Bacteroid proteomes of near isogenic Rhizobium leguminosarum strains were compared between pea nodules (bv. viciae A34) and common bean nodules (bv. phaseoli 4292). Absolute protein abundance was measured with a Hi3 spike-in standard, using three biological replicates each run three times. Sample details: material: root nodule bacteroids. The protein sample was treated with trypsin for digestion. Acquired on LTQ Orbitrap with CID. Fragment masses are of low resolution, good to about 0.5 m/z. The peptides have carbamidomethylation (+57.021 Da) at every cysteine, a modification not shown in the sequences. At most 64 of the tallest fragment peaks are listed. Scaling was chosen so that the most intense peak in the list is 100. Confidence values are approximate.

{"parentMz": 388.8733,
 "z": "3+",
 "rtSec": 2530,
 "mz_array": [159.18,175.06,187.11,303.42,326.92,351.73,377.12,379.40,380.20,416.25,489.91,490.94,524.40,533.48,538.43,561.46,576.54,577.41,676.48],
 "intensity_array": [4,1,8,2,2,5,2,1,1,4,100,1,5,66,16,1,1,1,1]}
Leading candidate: VSFEVGQDRK (confidence 99%)
Monoisotopic mass: 1163.5935 Da
Precursor mass error: +3.9 ppm
Intensity explained: 86%
Bond coverage: 4 of 9
Neutral mass: 1163.598 Da
Order not shown by the fragments: V5-K10
Ions assigned: y8^2 at 489.91, y9^2 at 533.48, b2 at 187.11, y9-18^2 at 524.40, y6^2 at 351.73, a2 at 159.18, y7^2 at 416.25